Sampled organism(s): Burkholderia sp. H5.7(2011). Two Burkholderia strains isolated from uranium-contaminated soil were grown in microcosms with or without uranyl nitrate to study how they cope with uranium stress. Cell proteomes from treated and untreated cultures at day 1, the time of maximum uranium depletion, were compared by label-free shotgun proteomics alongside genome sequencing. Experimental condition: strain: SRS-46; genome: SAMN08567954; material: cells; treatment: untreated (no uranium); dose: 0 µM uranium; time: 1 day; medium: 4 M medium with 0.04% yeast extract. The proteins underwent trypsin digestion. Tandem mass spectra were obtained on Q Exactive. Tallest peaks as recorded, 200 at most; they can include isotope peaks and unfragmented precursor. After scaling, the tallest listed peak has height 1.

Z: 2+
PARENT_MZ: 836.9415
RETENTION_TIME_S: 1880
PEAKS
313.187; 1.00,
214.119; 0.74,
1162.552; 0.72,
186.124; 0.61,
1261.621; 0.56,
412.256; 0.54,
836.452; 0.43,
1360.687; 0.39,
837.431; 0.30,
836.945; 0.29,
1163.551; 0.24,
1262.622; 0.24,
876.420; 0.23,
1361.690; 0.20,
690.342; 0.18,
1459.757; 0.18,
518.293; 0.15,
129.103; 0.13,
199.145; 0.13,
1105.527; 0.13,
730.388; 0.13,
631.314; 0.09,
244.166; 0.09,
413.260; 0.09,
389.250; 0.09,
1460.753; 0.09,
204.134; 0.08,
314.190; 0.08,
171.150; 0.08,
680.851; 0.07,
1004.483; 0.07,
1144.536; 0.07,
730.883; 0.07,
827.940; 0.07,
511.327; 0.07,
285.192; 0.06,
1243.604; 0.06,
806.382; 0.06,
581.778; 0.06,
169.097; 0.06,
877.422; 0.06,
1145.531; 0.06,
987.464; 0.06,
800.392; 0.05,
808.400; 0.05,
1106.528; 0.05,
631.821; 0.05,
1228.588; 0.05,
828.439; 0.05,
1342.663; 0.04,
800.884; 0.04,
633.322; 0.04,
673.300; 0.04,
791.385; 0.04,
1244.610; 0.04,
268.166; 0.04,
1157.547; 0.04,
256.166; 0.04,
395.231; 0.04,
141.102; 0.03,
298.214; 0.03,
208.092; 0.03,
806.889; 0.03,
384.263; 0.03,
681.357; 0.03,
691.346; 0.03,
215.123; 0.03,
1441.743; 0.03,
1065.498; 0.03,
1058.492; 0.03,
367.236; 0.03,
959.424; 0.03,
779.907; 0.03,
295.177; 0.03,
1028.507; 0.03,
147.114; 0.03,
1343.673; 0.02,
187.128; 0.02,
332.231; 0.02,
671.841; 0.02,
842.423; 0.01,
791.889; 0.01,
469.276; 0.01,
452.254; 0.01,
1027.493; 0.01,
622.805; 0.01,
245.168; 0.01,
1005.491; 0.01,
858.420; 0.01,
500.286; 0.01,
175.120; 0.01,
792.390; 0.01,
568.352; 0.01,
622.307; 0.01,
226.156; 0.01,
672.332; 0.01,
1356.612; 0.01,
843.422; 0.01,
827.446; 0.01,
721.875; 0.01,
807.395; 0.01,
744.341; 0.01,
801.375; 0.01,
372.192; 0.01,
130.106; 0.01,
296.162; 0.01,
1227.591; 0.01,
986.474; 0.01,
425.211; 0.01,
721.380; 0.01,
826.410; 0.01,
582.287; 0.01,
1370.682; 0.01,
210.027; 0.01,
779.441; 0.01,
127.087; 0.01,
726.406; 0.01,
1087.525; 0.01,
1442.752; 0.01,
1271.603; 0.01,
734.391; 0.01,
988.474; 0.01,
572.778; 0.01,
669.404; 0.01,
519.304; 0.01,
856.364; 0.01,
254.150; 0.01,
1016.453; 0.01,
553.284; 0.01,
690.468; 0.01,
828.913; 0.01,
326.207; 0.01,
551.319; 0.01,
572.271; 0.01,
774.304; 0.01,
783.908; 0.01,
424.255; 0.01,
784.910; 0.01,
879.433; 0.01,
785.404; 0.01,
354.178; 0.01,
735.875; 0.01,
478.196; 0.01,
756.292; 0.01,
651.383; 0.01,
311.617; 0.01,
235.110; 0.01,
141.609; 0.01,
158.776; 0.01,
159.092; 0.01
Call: NVVVVGTQWGDEGKGK (confident)
Elemental formula: C73H117N21O24 | Calculated mass: 1671.8580 Da | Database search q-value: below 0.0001 | Neutral mass: 1671.868 Da | Stretches of unproven order: N1-V2
Marked peaks:
- 129.103: y1-H2O
- 130.106: y1-H2O+i
- 147.114: y1
- 159.092: imm. W
- 171.150: int(VV-CO)
- 186.124: a2
- 187.128: a2+i
- 199.145: int(VV)
- 204.134: y2
- 214.119: b2
- 215.123: b2+i
- 256.166: int(VVG)
- 285.192: a3
- 295.177: b3-H2O
- 296.162: b3-NH3
- 298.214: int(VVV)
- 313.187: b3
- 314.190: b3+i
- 332.231: y3
- 372.192: int(EGKG)
- 384.263: a4
- 389.250: y4
- 395.231: b4-NH3
- 412.256: b4
- 413.260: b4+i
- 500.286: y5-H2O
- 511.327: b5
- 518.293: y5
- 551.319: b6-NH3
- 568.352: b6
- 572.778: y11-H2O^2
- 581.778: y11^2
- 622.307: y12-H2O^2
- 622.805: y12-NH3^2
- 631.314: y12^2
- 631.821: y12^2+i
- 633.322: y6
- 651.383: b7-H2O
- 671.841: y13-H2O^2
- 672.332: y7-H2O
- 680.851: y13^2
- 681.357: y13^2+i
- 690.342: y7
- 691.346: y7+i
- 721.380: y14-H2O^2
- 721.875: y14-NH3^2
- 730.388: y14^2
- 779.441: b8-H2O
- 827.940: precursor-H2O^2
- 828.439: precursor-H2O^2+i
- 858.420: y8-H2O
- 876.420: y8
- 877.422: y8+i
- 986.474: y9-H2O
- 987.464: y9-NH3
- 988.474: y9-NH3+i
- 1004.483: y9
- 1005.491: y9+i
- 1087.525: y10-H2O
- 1105.527: y10
- 1106.528: y10+i
- 1144.536: y11-H2O
- 1145.531: y11-H2O+i
- 1162.552: y11
- 1163.551: y11+i
- 1243.604: y12-H2O
- 1244.610: y12-H2O+i
- 1261.621: y12
- 1262.622: y12+i
- 1360.687: y13
- 1361.690: y13+i
- 1441.743: y14-H2O
- 1442.752: y14-H2O+i
- 1459.757: y14
- 1460.753: y14+i